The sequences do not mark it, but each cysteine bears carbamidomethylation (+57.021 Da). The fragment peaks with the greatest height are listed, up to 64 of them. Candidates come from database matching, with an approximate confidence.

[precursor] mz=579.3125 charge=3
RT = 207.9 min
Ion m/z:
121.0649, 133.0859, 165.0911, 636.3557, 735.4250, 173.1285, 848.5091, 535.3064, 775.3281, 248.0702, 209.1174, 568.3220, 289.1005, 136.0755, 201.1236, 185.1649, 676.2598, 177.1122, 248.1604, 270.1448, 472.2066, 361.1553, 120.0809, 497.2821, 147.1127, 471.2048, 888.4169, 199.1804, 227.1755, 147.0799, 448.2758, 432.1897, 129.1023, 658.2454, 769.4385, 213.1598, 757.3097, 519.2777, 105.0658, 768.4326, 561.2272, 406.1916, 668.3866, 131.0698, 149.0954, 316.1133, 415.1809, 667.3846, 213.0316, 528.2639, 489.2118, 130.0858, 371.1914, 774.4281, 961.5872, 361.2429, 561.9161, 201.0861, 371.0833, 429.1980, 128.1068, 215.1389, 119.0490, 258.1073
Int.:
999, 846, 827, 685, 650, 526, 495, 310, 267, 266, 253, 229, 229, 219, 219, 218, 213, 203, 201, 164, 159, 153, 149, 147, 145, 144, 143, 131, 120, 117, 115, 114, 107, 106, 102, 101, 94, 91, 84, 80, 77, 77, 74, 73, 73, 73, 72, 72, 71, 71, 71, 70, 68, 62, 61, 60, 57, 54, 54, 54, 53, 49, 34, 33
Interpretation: SCIAEDVIIVTSSLTK
Confidence: near certain, 99%
Mods: only the fixed ones; Molecular formula: C74H130N18O27S; Theoretical neutral mass: 1734.9074 Da; Intensity explained: 38%; Bond coverage: 14 of 15; Protein: Coatomer subunit gamma-1 (COPG1, Q9Y678); Position in protein: 96-111; Neutral mass: 1734.916 Da; Order not fixed by the main ion series: S1-C2
Ions assigned:
m/z 147.11: y1
m/z 248.16: y2
m/z 361.24: y3
m/z 448.28: y4
m/z 535.31: y5
m/z 636.36: y6
m/z 735.43: y7
m/z 848.51: y8
m/z 961.59: y9
m/z 248.07: b2
m/z 361.16: b3
m/z 432.19: b4
m/z 561.23: b5
m/z 676.26: b6
m/z 775.33: b7
m/z 888.42: b8
m/z 129.10: y1-H2O
m/z 130.09: y1-NH3
m/z 658.25: b6-H2O
m/z 757.31: b7-H2O
m/z 316.11: internal AED
m/z 415.18: internal AEDV
m/z 429.20: internal IAED

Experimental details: This sample is of Homo sapiens origin. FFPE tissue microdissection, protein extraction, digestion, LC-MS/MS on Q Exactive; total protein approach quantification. Sample details: material: colorectal tissue, microdissected cells (FFPE); clinical group: adenoma. Fragmented by HCD.